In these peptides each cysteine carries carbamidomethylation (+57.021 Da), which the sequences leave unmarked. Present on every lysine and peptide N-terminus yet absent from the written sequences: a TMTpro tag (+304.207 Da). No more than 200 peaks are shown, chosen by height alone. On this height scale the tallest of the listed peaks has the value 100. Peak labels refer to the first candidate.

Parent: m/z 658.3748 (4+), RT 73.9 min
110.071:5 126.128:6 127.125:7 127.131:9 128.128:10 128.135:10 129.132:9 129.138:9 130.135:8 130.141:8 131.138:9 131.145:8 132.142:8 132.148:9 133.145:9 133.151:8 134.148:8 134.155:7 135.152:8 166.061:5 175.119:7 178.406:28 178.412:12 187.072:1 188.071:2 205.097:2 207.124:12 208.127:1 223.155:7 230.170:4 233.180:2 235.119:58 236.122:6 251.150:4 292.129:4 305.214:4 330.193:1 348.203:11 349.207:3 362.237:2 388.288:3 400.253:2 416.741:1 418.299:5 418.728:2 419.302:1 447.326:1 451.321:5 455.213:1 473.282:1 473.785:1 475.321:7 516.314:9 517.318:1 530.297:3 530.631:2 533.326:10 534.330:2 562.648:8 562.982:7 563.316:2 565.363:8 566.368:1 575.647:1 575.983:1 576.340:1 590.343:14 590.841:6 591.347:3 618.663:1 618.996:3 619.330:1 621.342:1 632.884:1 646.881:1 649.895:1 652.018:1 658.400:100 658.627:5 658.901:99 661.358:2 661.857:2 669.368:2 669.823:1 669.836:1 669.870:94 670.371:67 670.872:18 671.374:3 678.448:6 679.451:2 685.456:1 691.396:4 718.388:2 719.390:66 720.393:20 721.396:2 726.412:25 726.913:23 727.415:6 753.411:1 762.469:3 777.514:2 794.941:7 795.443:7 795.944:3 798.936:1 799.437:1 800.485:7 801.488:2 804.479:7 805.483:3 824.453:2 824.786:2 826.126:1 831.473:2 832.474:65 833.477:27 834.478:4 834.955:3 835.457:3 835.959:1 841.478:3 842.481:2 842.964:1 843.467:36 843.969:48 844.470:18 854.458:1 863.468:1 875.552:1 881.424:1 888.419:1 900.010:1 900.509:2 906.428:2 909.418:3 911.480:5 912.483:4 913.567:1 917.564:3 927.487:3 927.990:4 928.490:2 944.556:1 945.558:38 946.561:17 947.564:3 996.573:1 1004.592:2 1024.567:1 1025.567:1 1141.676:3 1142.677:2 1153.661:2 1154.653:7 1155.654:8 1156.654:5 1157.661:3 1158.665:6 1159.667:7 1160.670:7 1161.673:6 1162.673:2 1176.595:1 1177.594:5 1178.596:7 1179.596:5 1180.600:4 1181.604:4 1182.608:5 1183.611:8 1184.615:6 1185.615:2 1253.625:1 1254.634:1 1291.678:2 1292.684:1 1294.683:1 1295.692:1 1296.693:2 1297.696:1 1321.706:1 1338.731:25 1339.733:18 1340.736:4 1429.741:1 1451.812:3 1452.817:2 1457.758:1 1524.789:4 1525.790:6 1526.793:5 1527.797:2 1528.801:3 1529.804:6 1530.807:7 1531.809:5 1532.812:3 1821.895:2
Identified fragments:
  451.321 y1 +K
  565.363 y2 +N
  678.448 y3 +L
  777.514 y4 +V
  621.342 y8^2
  1338.731 y9 +P
  669.870 y9^2
  1451.812 y10 +I
  726.412 y10^2
  794.941 y11^2 +H
  530.297 y11^3
  843.467 y12^2 +P
  562.648 y12^3
  900.010 y13^2 +I
  418.299 b1 +L
  533.326 b2 +D
  590.343 b3 +G
  719.390 b4 +E
  832.474 b5 +I
  945.558 b6 +I
  646.881 b9^2 +PHI
  927.487 b14^2
  1321.706 y9-NH3
  661.358 y9-NH3^2
  834.955 y12-NH3^2
  842.964 b13-H2O^2
  1024.567 b16-H2O^2
  691.396 a4
  804.479 a5
  917.564 a6
  187.072 int GE
  207.124 int PH-CO
  223.155 int HI-CO
  235.119 int PH
  251.150 int HI
  348.203 int IPH
  110.071 imm H
  305.214 tag ion
  126.128 reporter
  127.125 reporter
  127.131 reporter
  128.128 reporter
  128.135 reporter
  129.132 reporter
  129.138 reporter
  130.135 reporter
  130.141 reporter
  131.138 reporter
  131.145 reporter
  132.142 reporter
  132.148 reporter
  133.145 reporter
  133.151 reporter
  134.148 reporter
  134.155 reporter
  135.152 reporter
  208.127 int PH-CO 13C
  236.122 int PH 13C
  349.207 int IPH 13C
  419.302 b1 13C
  530.631 y11^3 13C
  534.330 b2 13C
  562.982 y12^3 13C
  563.316 y12^3 13C2
  566.368 y2 13C
  591.347 b3 13C
  661.857 y9-NH3^2 13C
  670.371 y9^2 13C
  670.872 y9^2 13C2
  671.374 y9^2 13C3
  679.451 y3 13C
  720.393 b4 13C
  721.396 b4 13C2
  726.913 y10^2 13C
  727.415 y10^2 13C2
  795.443 y11^2 13C
  795.944 y11^2 13C2
  805.483 a5 13C
  833.477 b5 13C
  834.478 b5 13C2
  835.457 y12-NH3^2 13C
  835.959 y12-NH3^2 13C2
  843.969 y12^2 13C
  844.470 y12^2 13C2
  900.509 y13^2 13C
  927.990 b14^2 13C
  928.490 b14^2 13C2
  946.561 b6 13C
  947.564 b6 13C2
  1339.733 y9 13C
  1340.736 y9 13C2
  1452.817 y10 13C
Possible peptides:
1) LDGEIIPHIPANQEVLNK + a sodium ion in place of a proton (+21.982 Da) (site open): good
Protein: Adenylosuccinate synthetase isozyme 2 (ADSS2, P30520)

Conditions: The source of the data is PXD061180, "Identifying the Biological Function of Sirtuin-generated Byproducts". The sample was prepared from Homo sapiens. Experimental condition: strain: HCT116; material: cell lysate; extract: soluble fraction after 48-58 °C heat gradient; multiplexed treatments: water control, O-acetyl-ADP-ribose, ADP-ribose, nicotinamide, NAD, AMP (1 mM each). Protease for the digest: trypsin. These are HCD spectra acquired on Orbitrap Fusion Lumos.